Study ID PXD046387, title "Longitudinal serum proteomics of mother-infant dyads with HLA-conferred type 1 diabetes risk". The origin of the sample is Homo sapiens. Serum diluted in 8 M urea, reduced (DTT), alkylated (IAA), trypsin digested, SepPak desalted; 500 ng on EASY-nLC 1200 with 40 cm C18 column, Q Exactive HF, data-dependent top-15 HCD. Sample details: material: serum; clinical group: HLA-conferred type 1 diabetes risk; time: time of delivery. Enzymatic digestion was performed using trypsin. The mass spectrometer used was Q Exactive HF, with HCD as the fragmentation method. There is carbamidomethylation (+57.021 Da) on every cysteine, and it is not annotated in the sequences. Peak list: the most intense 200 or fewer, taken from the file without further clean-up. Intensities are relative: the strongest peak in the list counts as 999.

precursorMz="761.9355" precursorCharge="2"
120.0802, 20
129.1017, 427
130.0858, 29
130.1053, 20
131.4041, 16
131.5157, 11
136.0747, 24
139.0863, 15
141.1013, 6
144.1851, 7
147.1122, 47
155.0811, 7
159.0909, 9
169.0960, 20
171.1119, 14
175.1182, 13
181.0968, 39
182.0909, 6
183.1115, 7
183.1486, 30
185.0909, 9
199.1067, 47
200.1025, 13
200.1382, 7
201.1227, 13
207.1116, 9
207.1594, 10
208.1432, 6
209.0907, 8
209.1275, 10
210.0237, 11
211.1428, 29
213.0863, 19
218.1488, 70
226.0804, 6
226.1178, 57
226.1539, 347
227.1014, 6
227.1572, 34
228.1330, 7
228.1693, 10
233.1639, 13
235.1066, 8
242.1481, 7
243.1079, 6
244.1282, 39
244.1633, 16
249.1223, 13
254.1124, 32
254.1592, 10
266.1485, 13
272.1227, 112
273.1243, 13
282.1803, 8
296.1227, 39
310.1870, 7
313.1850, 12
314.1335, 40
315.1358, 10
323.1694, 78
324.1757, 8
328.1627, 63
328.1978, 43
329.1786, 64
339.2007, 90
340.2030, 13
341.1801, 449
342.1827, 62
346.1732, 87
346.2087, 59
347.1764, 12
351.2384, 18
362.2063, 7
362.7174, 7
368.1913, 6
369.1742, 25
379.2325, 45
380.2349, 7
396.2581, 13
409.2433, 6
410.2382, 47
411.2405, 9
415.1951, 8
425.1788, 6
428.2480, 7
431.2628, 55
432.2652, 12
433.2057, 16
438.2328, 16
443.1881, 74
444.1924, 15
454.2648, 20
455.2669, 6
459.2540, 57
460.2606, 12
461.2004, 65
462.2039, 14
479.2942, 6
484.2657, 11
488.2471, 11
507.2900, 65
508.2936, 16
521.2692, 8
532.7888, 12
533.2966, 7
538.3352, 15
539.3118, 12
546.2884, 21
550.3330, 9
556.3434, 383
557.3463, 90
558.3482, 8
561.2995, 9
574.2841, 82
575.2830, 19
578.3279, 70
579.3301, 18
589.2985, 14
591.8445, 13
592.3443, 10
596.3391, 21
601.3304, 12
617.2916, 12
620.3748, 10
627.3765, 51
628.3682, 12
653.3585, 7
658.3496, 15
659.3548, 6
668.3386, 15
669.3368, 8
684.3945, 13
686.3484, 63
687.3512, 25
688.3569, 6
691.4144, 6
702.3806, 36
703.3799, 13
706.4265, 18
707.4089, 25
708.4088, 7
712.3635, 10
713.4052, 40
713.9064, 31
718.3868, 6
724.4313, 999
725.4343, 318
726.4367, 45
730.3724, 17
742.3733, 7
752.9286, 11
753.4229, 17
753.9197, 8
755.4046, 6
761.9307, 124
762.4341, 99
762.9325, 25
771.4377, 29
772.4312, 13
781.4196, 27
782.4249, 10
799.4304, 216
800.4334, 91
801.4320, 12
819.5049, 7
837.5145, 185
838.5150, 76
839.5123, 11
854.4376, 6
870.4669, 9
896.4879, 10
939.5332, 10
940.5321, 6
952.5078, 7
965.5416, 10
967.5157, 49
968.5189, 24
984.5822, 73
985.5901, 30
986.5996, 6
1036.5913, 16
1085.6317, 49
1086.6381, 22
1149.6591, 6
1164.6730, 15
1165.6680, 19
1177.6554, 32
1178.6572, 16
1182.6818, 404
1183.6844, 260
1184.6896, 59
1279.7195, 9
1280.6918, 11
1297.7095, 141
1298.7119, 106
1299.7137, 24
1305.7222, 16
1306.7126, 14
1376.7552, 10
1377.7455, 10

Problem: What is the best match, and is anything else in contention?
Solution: PKDPTFIPAPIQAK
Assignment confidence: 0.99

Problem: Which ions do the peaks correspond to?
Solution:
- 147.1122: y1
- 218.1488: y2
- 346.2087: y3
- 556.3434: y5
- 627.3765: y6
- 724.4313: y7
- 362.7174: y7++
- 837.5145: y8
- 984.5822: y9
- 1085.6317: y10
- 1182.6818: y11
- 591.8445: y11++
- 1297.7095: y12
- 713.4052: y13++
- 226.1539: b2
- 341.1801: b3
- 438.2328: b4
- 686.3484: b6
- 799.4304: b7
- 896.4879: b8
- 967.5157: b9
- 484.2657: b9++
- 532.7888: b10++
- 1177.6554: b11
- 1305.7222: b12
- 653.3585: b12++
- 1376.7552: b13
- 129.1017: y1-H2O
- 130.0858: y1-NH3
- 200.1382: y2-H2O
- 201.1227: y2-NH3
- 328.1978: y3-H2O
- 329.1786: y3-NH3
- 539.3118: y5-NH3
- 707.4089: y7-NH3
- 1164.6730: y11-H2O
- 1280.6918: y12-NH3
- 208.1432: b2-H2O
- 209.1275: b2-NH3
- 323.1694: b3-H2O
- 521.2692: b5-H2O
- 668.3386: b6-H2O
- 781.4196: b7-H2O
- 313.1850: a3
- 410.2382: a4
- 658.3496: a6
- 771.4377: a7
- 1149.6591: a11
- 752.9286: parent-H2O++
- 753.4229: parent-NH3++
- 761.9307: parent++
- 141.1013: int. PA-CO
- 169.0960: int. PA
- 171.1119: int. PT-CO
- 181.0968: int. PT-H2O
- 183.1486: int. IP-CO
- 185.0909: int. DP-CO
- 199.1067: int. PT
- 200.1025: int. QA
- 211.1428: int. IP
- 213.0863: int. DP
- 242.1481: int. IQ
- 244.1282: int. KD
- 249.1223: int. TF
- 266.1485: int. PAP
- 282.1803: int. IPA
- 296.1227: int. DPT-H2O
- 314.1335: int. DPT
- 328.1627: int. PTF-H2O
- 339.2007: int. PIQ
- 346.1732: int. PTF
- 362.2063: int. TFI
- 379.2325: int. IPAP
- 461.2004: int. DPTF
- 507.2900: int. PAPIQ
- 578.3279: int. PAPIQA
- 120.0802: imm. F
- 130.1053: y1-H2O M+1
- 227.1572: b2 M+1
- 315.1358: int. DPT M+1
- 324.1757: b3-H2O M+1
- 340.2030: int. PIQ M+1
- 342.1827: b3 M+1
- 347.1764: int. PTF M+1
- 380.2349: int. IPAP M+1
- 411.2405: a4 M+1
- 462.2039: int. DPTF M+1
- 508.2936: int. PAPIQ M+1
- 557.3463: y5 M+1
- 558.3482: y5 M+2
- 579.3301: int. PAPIQA M+1
- 592.3443: y11++ M+1
- 659.3548: a6 M+1
- 669.3368: b6-H2O M+1
- 687.3512: b6 M+1
- 688.3569: b6 M+2
- 708.4088: y7-NH3 M+1
- 713.9064: y13++ M+1
- 725.4343: y7 M+1
- 726.4367: y7 M+2
- 753.9197: parent-NH3++ M+1
- 762.4341: parent++ M+1
- 762.9325: parent++ M+2
- 782.4249: b7-H2O M+1
- 800.4334: b7 M+1
- 801.4320: b7 M+2
- 838.5150: y8 M+1
- 839.5123: y8 M+2
- 968.5189: b9 M+1
- 985.5901: y9 M+1
- 986.5996: y9 M+2
- 1086.6381: y10 M+1
- 1165.6680: y11-H2O M+1
- 1178.6572: b11 M+1
- 1183.6844: y11 M+1
- 1184.6896: y11 M+2
- 1298.7119: y12 M+1
- 1299.7137: y12 M+2